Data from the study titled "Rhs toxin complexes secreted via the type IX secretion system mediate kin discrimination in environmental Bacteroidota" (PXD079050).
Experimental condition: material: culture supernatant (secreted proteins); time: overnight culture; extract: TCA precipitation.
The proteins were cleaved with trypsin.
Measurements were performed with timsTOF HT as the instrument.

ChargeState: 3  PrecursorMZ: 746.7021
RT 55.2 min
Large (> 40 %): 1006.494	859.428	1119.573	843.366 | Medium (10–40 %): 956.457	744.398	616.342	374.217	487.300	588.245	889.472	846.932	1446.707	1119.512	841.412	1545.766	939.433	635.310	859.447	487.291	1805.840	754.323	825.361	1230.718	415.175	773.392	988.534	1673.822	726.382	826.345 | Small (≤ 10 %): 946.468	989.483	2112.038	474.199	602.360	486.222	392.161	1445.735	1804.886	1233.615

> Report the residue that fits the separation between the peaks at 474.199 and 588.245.
The two peaks differ by 114.046; this matches asparagine (N), residue mass 114.043.

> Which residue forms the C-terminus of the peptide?
R, arginine.

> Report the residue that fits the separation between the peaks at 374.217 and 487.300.
The separation is 113.083, consistent with leucine or isoleucine (L/I) at residue mass 113.084.

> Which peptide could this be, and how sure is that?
{"MVNENPSALYLFDQELAQR": "very strong"}

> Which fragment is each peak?
374.217 y(3); 487.300 y(4); 616.342 y(5); 744.398 y(6); 859.428 y(7); 1006.494 y(8); 1119.573 y(9); 474.199 b(4); 588.245 b(5); 843.366 b(8); 956.457 b(9); 1119.512 b(10); 726.382 y(6)-18; 841.412 y(7)-18; 989.483 y(8)-17; 754.323 b(7)-18; 825.361 b(8)-18; 826.345 b(8)-17; 939.433 b(9)-17; 486.222 DQEL internal

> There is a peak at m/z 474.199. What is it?
At m/z 474.199 the ion is b(4), which denotes the first 4 residues (MVNE), charge 1+.

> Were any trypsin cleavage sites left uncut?
No, none.